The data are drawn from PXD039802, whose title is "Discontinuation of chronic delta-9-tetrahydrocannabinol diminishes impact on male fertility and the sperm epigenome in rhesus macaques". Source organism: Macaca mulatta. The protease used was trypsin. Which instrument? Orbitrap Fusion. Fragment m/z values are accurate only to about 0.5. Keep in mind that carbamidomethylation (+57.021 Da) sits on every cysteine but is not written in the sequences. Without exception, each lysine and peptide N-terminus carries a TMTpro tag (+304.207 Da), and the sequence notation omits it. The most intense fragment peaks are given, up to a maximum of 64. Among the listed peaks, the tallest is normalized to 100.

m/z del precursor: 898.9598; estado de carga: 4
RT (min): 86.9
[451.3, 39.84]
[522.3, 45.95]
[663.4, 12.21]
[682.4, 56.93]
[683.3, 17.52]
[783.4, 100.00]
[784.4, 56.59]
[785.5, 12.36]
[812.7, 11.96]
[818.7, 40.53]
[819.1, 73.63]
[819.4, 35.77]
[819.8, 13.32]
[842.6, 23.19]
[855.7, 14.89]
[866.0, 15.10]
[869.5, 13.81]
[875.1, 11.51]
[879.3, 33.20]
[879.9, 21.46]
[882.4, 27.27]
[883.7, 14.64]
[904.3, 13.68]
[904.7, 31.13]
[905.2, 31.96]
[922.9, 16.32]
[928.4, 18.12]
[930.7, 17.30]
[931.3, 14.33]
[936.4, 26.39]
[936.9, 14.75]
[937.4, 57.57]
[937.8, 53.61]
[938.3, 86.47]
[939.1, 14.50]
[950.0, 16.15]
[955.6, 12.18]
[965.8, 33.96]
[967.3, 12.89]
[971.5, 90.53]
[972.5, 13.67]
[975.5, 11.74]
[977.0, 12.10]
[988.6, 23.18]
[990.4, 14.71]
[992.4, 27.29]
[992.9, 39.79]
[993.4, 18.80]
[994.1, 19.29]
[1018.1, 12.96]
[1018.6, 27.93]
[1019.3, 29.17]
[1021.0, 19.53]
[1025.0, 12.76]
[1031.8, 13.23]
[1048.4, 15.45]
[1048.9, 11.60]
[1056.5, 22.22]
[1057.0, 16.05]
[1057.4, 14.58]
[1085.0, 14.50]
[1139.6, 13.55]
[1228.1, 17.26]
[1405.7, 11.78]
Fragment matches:
451.3: y1
522.3: y2
682.4: y3
783.4: y4
882.4: y5
1139.6: y8
663.4: b10 2+
879.3: b14 2+
992.9: b16 2+
1056.5: b17 2+
1228.1: b20 2+
1405.7: b24 2+
683.3: y3 isotope
784.4: y4 isotope
Shortlist:
* TPGAVNACHISCNALLQDNIADAVTCAK: 0.90
Modified residues: only the fixed ones
Formula: C138[13C]14H252N40[15N]4O49S3
Calculated monoisotopic mass: 3591.8093 Da
Share of listed intensity explained: 29%
Cleavages seen: 10 of 27
Organism: Macaca mulatta
Residues the ladder does not order: T1-I10, S11-A14, D18-I20, A21-A23